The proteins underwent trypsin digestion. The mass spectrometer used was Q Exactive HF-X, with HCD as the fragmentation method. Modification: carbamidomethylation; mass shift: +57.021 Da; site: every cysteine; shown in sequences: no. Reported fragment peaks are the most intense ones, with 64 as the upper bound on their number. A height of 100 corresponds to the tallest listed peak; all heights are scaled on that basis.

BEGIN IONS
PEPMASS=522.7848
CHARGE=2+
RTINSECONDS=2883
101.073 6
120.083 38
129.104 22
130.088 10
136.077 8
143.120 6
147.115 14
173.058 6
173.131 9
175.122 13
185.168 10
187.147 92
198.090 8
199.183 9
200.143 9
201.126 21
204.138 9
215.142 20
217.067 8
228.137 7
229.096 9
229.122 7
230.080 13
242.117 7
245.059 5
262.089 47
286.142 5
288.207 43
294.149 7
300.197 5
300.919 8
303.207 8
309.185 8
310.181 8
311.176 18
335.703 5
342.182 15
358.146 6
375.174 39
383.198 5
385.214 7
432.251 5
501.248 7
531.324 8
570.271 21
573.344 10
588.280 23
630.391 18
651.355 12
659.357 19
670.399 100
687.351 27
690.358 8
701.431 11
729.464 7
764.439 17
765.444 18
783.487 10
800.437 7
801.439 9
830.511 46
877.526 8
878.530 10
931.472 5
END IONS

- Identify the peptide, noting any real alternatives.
  M[Oxidation]NLPGLDLR (confidence 98%)

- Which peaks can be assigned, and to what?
  175.122 (y1), 198.090 (b2-64), 262.089 (b2), 286.142 (internal GLD), 288.207 (y2), 311.176 (b3-64), 335.703 (y6(2+)), 358.146 (b3-17), 375.174 (b3), 383.198 (internal PGLD), 573.344 (y5), 670.399 (y6), 783.487 (y7)

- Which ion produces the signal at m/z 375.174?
  The annotation at m/z 375.174 is b3, which stands for the first 3 residues (MNL), charge 1+.